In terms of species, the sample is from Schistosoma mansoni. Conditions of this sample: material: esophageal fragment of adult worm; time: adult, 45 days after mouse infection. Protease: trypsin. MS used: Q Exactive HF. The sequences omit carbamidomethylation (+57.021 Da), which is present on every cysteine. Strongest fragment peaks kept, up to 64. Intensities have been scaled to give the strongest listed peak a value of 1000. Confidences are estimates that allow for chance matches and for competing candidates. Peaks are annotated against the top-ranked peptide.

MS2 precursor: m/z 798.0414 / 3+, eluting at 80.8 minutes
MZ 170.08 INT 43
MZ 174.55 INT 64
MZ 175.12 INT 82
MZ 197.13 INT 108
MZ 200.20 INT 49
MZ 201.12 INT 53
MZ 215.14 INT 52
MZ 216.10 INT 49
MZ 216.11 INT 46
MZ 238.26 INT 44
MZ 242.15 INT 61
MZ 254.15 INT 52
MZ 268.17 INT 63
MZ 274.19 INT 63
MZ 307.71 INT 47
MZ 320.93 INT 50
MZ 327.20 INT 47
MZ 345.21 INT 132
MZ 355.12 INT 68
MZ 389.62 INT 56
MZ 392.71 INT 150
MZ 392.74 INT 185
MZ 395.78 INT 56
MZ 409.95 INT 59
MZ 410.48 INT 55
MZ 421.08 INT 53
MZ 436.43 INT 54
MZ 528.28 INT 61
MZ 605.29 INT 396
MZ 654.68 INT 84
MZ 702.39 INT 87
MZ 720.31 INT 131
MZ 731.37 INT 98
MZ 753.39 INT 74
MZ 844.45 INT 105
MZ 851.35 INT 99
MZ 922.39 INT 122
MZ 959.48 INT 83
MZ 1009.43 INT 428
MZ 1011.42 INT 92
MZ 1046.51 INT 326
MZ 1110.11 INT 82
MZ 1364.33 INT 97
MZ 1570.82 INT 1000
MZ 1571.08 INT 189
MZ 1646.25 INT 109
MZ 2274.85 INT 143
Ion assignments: 175.12 (y1), 197.13 (b2-H2O), 215.14 (b2), 268.17 (b3-H2O), 605.29 (y5), 720.31 (y6), 851.35 (y7), 922.39 (y8), 1009.43 (y9)
Possible identities:
1. ITALEDQLEEIQSAMDATEER [high]
PTMs: none | Calculated monoisotopic mass: 2391.1111 Da | Mass error: -3.7 ppm | Bonds covered: 7 of 20 | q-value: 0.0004 | Precursor neutral mass: 2391.102 Da